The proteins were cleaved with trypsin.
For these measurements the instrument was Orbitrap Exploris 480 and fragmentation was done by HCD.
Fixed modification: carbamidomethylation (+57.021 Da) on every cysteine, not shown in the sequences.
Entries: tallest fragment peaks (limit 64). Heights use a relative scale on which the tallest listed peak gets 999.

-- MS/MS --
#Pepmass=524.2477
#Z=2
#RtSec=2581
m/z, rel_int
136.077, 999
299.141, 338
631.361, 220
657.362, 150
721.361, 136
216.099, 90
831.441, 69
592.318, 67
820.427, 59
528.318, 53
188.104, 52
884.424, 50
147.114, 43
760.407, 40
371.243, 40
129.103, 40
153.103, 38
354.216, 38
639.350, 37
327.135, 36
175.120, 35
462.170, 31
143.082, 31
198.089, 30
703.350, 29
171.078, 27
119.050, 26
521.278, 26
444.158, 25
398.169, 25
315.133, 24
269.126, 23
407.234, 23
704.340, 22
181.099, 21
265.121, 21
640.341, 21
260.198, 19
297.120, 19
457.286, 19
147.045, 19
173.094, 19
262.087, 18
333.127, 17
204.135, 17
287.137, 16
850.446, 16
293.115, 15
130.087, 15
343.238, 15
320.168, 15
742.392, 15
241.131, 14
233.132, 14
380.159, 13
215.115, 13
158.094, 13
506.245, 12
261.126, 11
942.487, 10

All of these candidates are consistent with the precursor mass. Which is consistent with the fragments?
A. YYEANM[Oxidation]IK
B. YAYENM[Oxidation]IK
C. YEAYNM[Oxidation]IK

Candidate A: YYEANM[Oxidation]IK. Matching the b and y ions to the spectrum gives 8 for A, 6 for B and 6 for C.

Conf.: 99%
Explained peaks: y1-H2O+ 129.103, y1-NH3+ 130.087, immonium Y 136.077, y1+ 147.114, y2+ 260.198, internal NM[Oxidation] 262.087, internal YE-CO 265.121, internal YE 293.115, internal EAN-H2O 297.120, a2+ 299.141, internal EAN 315.133, b2+ 327.135, internal ANM[Oxidation] 333.127, y3-CH4SO+ 343.238, y3+ 407.234, internal EANM[Oxidation] 462.170, y4+ 521.278, y5-CH4SO+ 528.318, y5+ 592.318, y6-CH4SO+ 657.362, y6-H2O+ 703.350, y6-NH3+ 704.340, y6+ 721.361, y7-CH4SO+ 820.427, y7+ 884.424
Looks chimeric with: NTAEPYPVR, charge 2, m/z 523.77; its peaks: y1+ 175.120, b2+ 216.099, b3+ 287.137, y3+ 371.243, y5+ 631.361, y6+ 760.407, y7+ 831.441